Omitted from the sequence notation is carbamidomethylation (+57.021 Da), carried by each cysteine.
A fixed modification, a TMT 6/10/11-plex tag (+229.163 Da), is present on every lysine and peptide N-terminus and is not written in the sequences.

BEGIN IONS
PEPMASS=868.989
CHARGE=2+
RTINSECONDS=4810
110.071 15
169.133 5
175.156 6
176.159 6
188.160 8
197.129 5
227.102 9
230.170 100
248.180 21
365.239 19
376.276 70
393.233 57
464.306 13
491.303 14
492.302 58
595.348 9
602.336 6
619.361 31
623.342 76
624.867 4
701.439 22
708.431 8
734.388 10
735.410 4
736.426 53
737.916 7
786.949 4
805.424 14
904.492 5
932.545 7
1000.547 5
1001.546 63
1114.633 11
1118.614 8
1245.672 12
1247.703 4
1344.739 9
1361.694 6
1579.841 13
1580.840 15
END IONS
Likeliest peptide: YVMLPVADQDK (0.99)
Mods: only the fixed ones
Formula: C73[13C]8H131N15[15N]2O22S
Theoretical neutral mass: 1735.9584 Da
Share of listed intensity explained: 82%
Bonds covered: 10 of 10
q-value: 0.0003
Organism: Bos taurus
Stretches of unproven order: none
Peak annotations:
376.276	y1
491.303	y2
619.361	y3
734.388	y4
805.424	y5
904.492	y6
1001.546	y7
1114.633	y8
1245.672	y9
1344.739	y10
393.233	b1
492.302	b2
623.342	b3
736.426	b4
932.545	b6
1118.614	b8
1361.694	b10
602.336	y3-NH3
365.239	a1
464.306	a2
595.348	a3
708.431	a4
169.133	int(PV-CO)
197.129	int(PV)
230.170	cleaved tag

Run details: Organism(s): Bos taurus. Experimental condition: material: serum; time: 12-24 h after calving; mixed groups: retained placenta and physiologic puerperium samples plus pooled internal standard. The peptides come from proteins digested with trypsin. Analysis was carried out on Q Exactive.